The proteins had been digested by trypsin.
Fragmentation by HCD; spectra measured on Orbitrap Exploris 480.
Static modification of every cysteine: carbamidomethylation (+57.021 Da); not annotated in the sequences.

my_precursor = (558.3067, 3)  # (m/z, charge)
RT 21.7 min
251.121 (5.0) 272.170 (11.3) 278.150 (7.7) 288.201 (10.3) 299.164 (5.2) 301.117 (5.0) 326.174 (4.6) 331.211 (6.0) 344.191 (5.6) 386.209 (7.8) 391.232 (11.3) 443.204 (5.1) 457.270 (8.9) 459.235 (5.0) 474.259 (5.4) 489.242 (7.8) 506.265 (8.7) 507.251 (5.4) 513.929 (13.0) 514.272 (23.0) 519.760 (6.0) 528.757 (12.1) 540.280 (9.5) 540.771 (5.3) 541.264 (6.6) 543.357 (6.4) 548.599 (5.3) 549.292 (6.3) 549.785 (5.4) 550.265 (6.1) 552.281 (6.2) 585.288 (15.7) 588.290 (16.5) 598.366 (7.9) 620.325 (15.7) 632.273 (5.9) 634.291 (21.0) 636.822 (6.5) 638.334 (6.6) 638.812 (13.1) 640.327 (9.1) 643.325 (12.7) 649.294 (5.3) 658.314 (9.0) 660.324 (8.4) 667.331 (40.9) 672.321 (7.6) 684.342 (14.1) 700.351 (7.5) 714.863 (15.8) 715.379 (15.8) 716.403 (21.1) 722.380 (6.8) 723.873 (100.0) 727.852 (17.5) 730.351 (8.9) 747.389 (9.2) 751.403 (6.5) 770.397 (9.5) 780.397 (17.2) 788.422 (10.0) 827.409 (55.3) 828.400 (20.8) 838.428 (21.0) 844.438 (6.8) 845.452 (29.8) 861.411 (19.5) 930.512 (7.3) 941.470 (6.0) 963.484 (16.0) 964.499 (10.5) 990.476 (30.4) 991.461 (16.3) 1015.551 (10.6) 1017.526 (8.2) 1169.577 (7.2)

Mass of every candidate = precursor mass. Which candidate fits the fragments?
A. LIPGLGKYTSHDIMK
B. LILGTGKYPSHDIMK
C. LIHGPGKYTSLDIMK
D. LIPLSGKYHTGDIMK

Pick B, LILGTGKYPSHDIMK. b and y ions that find a matching peak: 6 for A, 11 for B, 4 for C and 4 for D.

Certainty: 99%
Assignments: y2 at 278.150, internal-GTGK at 344.191, y3 at 391.232, y4-NH3 at 489.242, y4 at 506.265, internal-PSHDI at 550.265, y10^2+ at 588.290, y11^2+ at 638.812, y5 at 643.325, y12-H2O^2+ at 658.314, y12^2+ at 667.331, y13-H2O^2+ at 714.863, y13^2+ at 723.873, y6 at 730.351, y7 at 827.409, y8 at 990.476